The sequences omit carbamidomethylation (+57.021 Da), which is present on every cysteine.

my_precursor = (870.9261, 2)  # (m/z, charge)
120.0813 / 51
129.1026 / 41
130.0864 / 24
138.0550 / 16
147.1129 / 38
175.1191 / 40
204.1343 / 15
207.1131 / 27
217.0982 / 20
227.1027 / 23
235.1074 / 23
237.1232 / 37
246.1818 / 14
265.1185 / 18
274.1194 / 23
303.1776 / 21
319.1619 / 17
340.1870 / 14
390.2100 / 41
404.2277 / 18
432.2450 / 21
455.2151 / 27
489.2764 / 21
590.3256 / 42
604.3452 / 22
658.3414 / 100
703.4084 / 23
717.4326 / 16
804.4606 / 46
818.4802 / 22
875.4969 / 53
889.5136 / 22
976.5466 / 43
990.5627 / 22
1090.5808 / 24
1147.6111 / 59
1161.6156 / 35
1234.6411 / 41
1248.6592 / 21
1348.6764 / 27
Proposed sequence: FSGTNSGNTATLSISGAR [0.99]
Molecular formula: C71H117N23O28; Calculated monoisotopic mass: 1739.8438 Da; Mass error: -3.6 ppm; Protein match: Ig lambda variable (A0A291NHB5); Species: Felis catus
Ions assigned: Imm-F at 120.0813; y1 at 175.1191; a2 at 207.1131; b2-H2O at 217.0982; b2 at 235.1074; b3-H2O at 274.1194; y3 at 303.1776; y4 at 390.2100; y6 at 590.3256; y7 at 703.4084; y8 at 804.4606; y9 at 875.4969; y10 at 976.5466; y11 at 1090.5808; y12 at 1147.6111; y13 at 1234.6411; y14 at 1348.6764

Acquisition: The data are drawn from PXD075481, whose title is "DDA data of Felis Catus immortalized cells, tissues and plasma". Species of origin: Felis catus. The sample: material: brain tissue; health: healthy. The protease used was trypsin. The peptide ions were fragmented by HCD; the mass spectrometer was Q Exactive HF.